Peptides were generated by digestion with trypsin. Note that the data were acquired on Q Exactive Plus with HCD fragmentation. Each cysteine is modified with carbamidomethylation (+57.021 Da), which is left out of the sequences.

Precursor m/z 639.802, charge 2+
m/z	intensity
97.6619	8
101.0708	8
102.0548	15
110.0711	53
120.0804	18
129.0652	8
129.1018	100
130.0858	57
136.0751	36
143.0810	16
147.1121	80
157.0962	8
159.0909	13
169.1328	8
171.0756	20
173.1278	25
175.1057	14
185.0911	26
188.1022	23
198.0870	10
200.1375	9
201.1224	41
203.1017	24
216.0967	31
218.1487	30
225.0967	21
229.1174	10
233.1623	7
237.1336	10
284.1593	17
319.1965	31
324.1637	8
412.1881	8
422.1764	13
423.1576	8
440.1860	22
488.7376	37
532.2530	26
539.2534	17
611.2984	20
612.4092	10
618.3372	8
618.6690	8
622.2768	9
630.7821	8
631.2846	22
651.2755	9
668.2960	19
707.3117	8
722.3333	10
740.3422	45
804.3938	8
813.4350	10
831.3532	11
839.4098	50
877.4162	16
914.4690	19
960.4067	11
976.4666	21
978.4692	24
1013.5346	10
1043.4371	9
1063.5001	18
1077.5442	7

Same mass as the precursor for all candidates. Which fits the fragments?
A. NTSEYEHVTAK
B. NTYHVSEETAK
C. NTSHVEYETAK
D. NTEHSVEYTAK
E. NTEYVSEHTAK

Select C (NTSHVEYETAK). Matched b and y ion counts: 9 for A, 8 for B, 16 for C, 9 for D and 7 for E.

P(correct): 99%
Identified fragments: {"y1-H2O": 129.1018, "y1": 147.1121, "y1-NH3": 130.0858, "imm(H)": 110.0711, "y7": 839.4098, "y6": 740.3422, "y2-NH3": 201.1224, "y8^2+": 488.7376, "imm(Y)": 136.0751, "y3": 319.1965, "b2": 216.0967, "y2": 218.1487, "y9^2+": 532.2530, "a2": 188.1022, "b4": 440.1860, "prec-NH3^2+": 631.2846, "y8": 976.4666, "int. SH": 225.0967, "y5": 611.2984, "b6": 668.2960, "y9": 1063.5001, "b5": 539.2534, "imm(E)": 102.0548, "b4-H2O": 422.1764, "b8": 960.4067, "b7": 831.3532, "b2-H2O": 198.0870, "y6-H2O": 722.3333, "int. VE": 229.1174, "int. HV": 237.1336, "y2-H2O": 200.1375, "b6-NH3": 651.2755, "b9-H2O": 1043.4371, "int. SHV": 324.1637, "b4-NH3": 423.1576}